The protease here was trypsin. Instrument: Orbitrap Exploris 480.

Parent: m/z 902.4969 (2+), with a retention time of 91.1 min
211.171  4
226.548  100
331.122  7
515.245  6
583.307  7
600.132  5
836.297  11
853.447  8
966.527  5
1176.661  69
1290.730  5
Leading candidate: IASENLPLIYTVN[Deamidated]SLR
Match confidence: 40%
Also possible: LASENLPLIYTVN[Deamidated]SLR 40%; something else 20%
The I/L forms fit the peaks equally well.
Observed mass: 1802.979 Da
Annotated peaks (top candidate):
* 331.122 = internal SEN
* 515.245 = b5
* 853.447 = y7
* 966.527 = y8
* 1176.661 = y10